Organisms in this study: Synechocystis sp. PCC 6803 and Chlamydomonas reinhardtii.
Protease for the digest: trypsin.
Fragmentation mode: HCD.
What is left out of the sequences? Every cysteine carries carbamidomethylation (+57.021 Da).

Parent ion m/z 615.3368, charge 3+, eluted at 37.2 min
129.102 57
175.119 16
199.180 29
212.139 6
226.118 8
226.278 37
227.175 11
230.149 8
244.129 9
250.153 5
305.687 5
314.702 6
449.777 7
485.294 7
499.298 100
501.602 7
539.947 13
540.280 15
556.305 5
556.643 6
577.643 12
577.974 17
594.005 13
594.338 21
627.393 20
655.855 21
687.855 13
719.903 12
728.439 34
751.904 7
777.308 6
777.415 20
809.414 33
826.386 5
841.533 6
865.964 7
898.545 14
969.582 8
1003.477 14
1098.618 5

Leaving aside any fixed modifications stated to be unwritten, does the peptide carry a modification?
Yes. Mods: oxidation on M5.

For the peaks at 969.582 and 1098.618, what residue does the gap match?
Peak-to-peak difference 129.036; matches glutamate (E), residue mass 129.043.

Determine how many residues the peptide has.
The peptide has 16 residues.

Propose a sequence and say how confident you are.
ILDKM(ox)EEAGLTKPVQR (99%)

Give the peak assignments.
y1	175.119
a2	199.180
internal-TK-H2O	212.139
b2	227.175
internal-TK	230.149
internal-DK	244.129
y4++	250.153
y5-NH3++	305.687
y8++	449.777
y9++	485.294
y4	499.298
y13+++	501.602
y14+++	539.947
y14+++ M+1	540.280
y15+++	577.643
y15+++ M+1	577.974
precursor-CH4SO+++	594.005
precursor-CH4SO+++ M+1	594.338
y5	627.393
y12-CH4SO++	655.855
y12++	687.855
y13-CH4SO++	719.903
y6	728.439
y13++	751.904
y14-CH4SO++	777.415
y14++	809.414
y7	841.533
y15++	865.964
y8	898.545
y9	969.582
b9	1003.477
y10	1098.618